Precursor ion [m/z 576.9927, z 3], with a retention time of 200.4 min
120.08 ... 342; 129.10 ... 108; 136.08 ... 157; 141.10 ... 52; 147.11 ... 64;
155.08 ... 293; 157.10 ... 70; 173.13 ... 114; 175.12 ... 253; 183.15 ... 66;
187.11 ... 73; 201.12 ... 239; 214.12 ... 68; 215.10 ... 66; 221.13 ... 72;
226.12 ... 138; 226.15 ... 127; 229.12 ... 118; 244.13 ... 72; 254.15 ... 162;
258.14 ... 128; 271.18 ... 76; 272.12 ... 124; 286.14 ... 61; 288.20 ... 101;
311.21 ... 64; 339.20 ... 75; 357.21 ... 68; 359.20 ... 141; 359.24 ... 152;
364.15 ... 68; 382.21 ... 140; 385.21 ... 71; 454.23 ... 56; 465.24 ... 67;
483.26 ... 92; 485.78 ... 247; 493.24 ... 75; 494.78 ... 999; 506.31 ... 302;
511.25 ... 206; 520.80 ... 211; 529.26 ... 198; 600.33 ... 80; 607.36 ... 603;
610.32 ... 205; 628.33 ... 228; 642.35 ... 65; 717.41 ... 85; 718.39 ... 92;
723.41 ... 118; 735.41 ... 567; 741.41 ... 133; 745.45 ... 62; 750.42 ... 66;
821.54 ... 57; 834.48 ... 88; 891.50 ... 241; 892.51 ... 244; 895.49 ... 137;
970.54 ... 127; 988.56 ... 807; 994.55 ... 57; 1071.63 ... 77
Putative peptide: VGSIGDVIPGVQTFALR - firm
PTMs: none
Chemical formula: C78H129N21O23
Error: -0.4 ppm
Share of listed intensity explained: 85%
Residues the ladder does not order: V1-G2, G5-D6
Peak annotations:
120.08	immonium F
129.10	a(2)+
155.08	PG internal
157.10	b(2)+
173.13	SI-CO internal
175.12	y(1)+
187.11	DV-CO internal
201.12	SI internal
215.10	DV internal
226.12	b(3)-H2O+
244.13	b(3)+
254.15	PGV internal
258.14	GSI internal
271.18	y(2)-NH3+
272.12	GDV internal
286.14	IGD internal
288.20	y(2)+
339.20	b(4)-H2O+
357.21	b(4)+
359.20	y(6)-H2O++
359.24	y(3)+
382.21	PGVQ internal
385.21	IGDV internal
483.26	PGVQT internal
485.78	y(9)-H2O++
494.78	y(9)++
506.31	y(4)+
511.25	b(6)-H2O+
529.26	b(6)+
600.33	a(7)+
607.36	y(5)+
610.32	b(7)-H2O+
628.33	b(7)+
717.41	y(6)-H2O+
718.39	y(6)-NH3+
723.41	b(8)-H2O+
735.41	y(6)+
741.41	b(8)+
834.48	y(7)+
891.50	y(8)+
892.51	y(8)+ isotope
895.49	b(10)+
970.54	y(9)-H2O+
988.56	y(9)+
994.55	b(11)+

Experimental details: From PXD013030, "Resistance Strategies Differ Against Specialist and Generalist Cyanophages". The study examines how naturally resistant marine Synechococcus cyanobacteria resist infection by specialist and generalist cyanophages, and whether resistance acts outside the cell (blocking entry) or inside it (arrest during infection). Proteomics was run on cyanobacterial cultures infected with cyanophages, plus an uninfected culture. Sample details: organism: Synechococcus; treatment: cyanophage infection. Cleavage enzyme: trypsin. Acquisition: HCD on Q Exactive.